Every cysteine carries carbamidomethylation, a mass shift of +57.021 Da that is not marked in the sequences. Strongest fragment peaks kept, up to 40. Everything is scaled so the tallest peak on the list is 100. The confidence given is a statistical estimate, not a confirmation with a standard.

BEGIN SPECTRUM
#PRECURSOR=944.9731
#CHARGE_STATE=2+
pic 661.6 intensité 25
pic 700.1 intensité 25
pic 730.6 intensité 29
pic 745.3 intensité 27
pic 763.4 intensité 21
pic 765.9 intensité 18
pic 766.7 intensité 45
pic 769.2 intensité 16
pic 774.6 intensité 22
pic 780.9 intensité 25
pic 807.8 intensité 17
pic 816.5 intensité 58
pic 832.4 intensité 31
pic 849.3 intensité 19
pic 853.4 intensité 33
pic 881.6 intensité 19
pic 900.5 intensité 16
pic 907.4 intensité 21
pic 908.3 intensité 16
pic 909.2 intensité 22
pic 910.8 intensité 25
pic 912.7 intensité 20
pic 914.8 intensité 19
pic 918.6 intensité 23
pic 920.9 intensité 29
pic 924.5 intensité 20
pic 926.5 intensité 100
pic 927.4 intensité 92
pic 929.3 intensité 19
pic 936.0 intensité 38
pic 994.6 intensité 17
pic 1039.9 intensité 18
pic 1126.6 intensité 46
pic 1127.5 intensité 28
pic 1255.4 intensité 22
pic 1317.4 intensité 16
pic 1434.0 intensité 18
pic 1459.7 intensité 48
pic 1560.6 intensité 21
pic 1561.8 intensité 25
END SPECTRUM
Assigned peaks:
730.6 y14 2+
745.3 b8-H2O
763.4 b8
765.9 b16 2+
766.7 y7
780.9 y15 2+
816.5 y16 2+
832.4 b9-H2O
853.4 y8
907.4 y9-NH3 or y18-H2O 2+
924.5 y9
936.0 prec-H2O 2+
1126.6 y11
1127.5 y11 isotope
1255.4 y12
1317.4 b14
1459.7 y14
1560.6 y15
Top hit: GTVATGFESDASGHVNLVK
Probability correct: 99%
Alternative assignments: nothing close
Mods: none
Monoisotopic mass: 1887.9327 Da
Intensity explained: 48%
Source protein: monodehydroascorbate reductase (NADH) (KP509_33G027500, A0A8T2QPE0)
Protein's organism: Ceratopteris richardii

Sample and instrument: Sample from Ceratopteris richardii. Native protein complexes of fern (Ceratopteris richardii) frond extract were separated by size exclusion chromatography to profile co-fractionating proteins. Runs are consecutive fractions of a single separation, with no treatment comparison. Sample conditions: run type: fraction series; material: frond extract; extract: native extract, size exclusion chromatography. enzyme=trypsin. The data come from Orbitrap Fusion. The fragment scans are low resolution (about ±0.5 m/z).